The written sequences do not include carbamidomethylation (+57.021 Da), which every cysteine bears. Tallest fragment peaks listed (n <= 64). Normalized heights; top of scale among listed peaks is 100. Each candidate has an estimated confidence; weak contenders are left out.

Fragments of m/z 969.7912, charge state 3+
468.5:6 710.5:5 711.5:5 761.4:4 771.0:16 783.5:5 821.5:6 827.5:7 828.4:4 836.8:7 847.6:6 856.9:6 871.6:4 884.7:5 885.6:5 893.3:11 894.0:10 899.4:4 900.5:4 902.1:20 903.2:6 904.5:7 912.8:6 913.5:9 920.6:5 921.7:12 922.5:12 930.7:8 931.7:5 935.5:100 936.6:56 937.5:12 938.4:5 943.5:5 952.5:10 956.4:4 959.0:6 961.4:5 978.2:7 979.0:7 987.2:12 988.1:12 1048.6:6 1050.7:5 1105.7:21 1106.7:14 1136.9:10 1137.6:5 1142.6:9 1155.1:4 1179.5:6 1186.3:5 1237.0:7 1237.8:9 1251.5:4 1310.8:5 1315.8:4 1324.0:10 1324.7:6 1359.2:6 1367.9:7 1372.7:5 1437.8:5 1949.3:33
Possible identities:
  TCCDVNQLHTLQSNMGLPQQFFLR [0.99]
Mods: only the fixed ones | Chemical formula: C124H195N37O38S3 | Precursor error: -3.7 ppm | Intensity explained: 50% | Bonds covered: 11 of 23 | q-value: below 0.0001 | Stretches of unproven order: T1-C2, C3-D4, N6-L8, H9-L11, S13-M15, P18-F21, L23-R24
Assigned peaks: 468.5: y7++, 783.5: y13++, 827.5: b14-H2O++, 893.3: b15-H2O++ or b15-NH3++, 902.1: b15++, 930.7: b16++, 935.5: y7+, 936.6: y7+ isotope, 959.0: y16++, 987.2: b17++, 1048.6: y8+, 1105.7: y9+, 1106.7: y9+ isotope, 1136.9: y19++, 1186.3: y20++, 1237.0: b21++, 1310.8: b22++, 1324.0: y22++, 1324.7: b11-H2O+, 1437.8: y12+

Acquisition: The sample comes from Magallana gigas. Sample conditions: material: gill mitochondria; extract: phosphoprotein-enriched mitochondrial proteins. For digestion, trypsin was used. Fragment m/z values are accurate only to about 0.5.